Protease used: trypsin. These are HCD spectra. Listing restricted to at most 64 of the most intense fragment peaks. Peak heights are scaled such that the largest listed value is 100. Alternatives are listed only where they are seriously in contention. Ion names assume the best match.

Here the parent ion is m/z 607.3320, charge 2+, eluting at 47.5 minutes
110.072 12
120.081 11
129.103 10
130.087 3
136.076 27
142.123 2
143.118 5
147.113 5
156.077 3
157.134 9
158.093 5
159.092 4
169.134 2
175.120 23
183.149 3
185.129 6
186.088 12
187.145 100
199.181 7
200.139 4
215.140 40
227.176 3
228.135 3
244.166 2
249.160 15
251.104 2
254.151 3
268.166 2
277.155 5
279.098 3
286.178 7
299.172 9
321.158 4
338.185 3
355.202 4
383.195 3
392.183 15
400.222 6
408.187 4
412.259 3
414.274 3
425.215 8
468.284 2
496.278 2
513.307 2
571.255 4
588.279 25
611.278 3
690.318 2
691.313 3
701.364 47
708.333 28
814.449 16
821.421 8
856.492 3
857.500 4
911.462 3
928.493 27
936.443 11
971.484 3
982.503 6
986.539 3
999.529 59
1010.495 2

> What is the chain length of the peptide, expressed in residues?
Peptide length = 10 residues.

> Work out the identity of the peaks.
175.120 = y1 +R, 338.185 = y2 +Y, 425.215 = y3 +S, 588.279 = y4 +Y, 701.364 = y5 +L, 814.449 = y6 +I, 928.493 = y7 +N, 999.529 = y8 +A, 215.140 = b2 +TL, 286.178 = b3 +A, 400.222 = b4 +N, 513.307 = b5 +I, 158.093 = y1-NH3, 321.158 = y2-NH3, 408.187 = y3-NH3, 571.255 = y4-NH3, 911.462 = y7-NH3, 982.503 = y8-NH3, 268.166 = b3-H2O, 383.195 = b4-NH3, 496.278 = b5-NH3, 187.145 = a2, 157.134 = int LA-CO, 185.129 = int LA, 186.088 = int AN, 199.181 = int IL-CO, 200.139 = int NI-CO, 227.176 = int IL, 228.135 = int NI, 249.160 = int LY-CO, 251.104 = int YS, 277.155 = int LY, 299.172 = int LAN, 412.259 = int LANI, 136.076 = Imm-Y

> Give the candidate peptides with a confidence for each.
TLANILYSYR
Confidence in the match: 0.99

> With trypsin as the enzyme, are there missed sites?
No missed cleavages.

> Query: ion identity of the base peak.
m/z 187.145 = a2; the first 2 residues (TL), charge 1+, minus CO.

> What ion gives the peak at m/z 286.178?
The identity of the m/z 286.178 peak is b3: the first 3 residues (TLA), charge 1+.

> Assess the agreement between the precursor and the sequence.
The calculated value is m/z 607.3324, and the resulting error is -0.7 ppm.